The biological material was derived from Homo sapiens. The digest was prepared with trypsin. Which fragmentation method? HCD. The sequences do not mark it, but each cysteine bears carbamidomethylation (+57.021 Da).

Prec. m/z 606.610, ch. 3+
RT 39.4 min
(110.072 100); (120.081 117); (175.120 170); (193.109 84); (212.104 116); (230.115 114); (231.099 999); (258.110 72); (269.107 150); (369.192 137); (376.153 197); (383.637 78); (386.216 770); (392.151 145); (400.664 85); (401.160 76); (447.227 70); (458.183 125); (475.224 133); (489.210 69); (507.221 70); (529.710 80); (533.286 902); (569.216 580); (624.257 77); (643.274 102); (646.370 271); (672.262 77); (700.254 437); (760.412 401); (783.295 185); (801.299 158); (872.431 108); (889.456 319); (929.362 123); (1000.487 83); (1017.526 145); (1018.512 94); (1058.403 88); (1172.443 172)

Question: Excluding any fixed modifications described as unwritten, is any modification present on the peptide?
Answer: Nope.

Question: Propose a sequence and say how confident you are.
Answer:
  HMDGQMTQENIFPNR (prob. 99%)

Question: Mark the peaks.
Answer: imm(H) at 110.07; imm(F) at 120.08; y1 at 175.12; int. PN at 212.10; int. TQ at 230.12; int. QE at 258.11; b2 at 269.11; y3-NH3 at 369.19; y3 at 386.22; b7-H2O++ at 392.15; b7++ at 401.16; b9++ at 529.71; y4 at 533.29; b5 at 569.22; b11++ at 643.27; y5 at 646.37; a6 at 672.26; b6 at 700.25; y6 at 760.41; b7-H2O at 783.30; b7 at 801.30; y7-NH3 at 872.43; y7 at 889.46; b8 at 929.36; y8-NH3 at 1000.49; y8 at 1017.53; b9 at 1058.40; b10 at 1172.44

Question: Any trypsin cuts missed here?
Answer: Zero missed sites.

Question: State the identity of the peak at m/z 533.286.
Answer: m/z 533.286 represents y4, namely the last 4 residues (FPNR), charge 1+.

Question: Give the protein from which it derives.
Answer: Mastermind-like protein 2 (MAML2, Q8IZL2), residues 278 to 292.

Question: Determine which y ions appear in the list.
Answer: y1, y3, y4, y5, y6, y7 and y8.